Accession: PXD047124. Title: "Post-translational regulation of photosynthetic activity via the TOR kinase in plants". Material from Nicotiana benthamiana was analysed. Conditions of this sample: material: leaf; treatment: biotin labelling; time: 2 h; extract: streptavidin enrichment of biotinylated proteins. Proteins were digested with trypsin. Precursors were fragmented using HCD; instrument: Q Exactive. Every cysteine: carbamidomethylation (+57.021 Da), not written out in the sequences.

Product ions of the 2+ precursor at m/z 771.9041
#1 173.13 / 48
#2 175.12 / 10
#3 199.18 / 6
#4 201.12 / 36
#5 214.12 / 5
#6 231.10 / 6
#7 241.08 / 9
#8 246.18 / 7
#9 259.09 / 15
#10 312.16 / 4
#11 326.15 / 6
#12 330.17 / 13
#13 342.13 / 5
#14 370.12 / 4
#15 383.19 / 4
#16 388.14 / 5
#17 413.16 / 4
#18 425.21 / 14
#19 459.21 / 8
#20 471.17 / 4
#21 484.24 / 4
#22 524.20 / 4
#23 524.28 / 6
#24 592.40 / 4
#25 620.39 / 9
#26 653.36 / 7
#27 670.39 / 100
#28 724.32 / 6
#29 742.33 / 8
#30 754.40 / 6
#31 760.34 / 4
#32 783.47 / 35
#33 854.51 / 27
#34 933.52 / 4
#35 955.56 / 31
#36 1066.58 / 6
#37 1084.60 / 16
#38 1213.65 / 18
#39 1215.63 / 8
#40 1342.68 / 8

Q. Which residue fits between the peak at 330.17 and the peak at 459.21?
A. Peak-to-peak difference 129.04; matches glutamate (E), residue mass 129.04.

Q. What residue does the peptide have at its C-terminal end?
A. Lysine [K].

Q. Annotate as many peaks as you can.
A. [(246.18, "y2"), (670.39, "y6"), (783.47, "y7"), (854.51, "y8"), (955.56, "y9"), (1084.60, "y10"), (1213.65, "y11"), (1342.68, "y12"), (201.12, "b2"), (330.17, "b3"), (459.21, "b4"), (760.34, "b7"), (653.36, "y6-NH3"), (1066.58, "y10-H2O"), (312.16, "b3-H2O"), (742.33, "b7-H2O"), (173.13, "a2"), (214.12, "int. NV"), (231.10, "int. ET"), (241.08, "int. EE-H2O"), (259.09, "int. EE"), (326.15, "int. PNN"), (370.12, "int. EEE-H2O"), (388.14, "int. EEE"), (425.21, "int. PNNV"), (524.28, "int. PNNVV")]

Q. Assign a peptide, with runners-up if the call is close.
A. SLEEETALPNNVVK
Estimated confidence: 99%
Also possible: -

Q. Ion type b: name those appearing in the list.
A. b2, b3, b4 and b7.

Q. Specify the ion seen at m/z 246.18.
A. Identity of m/z 246.18: y2 - the last 2 residues (VK), charge 1+.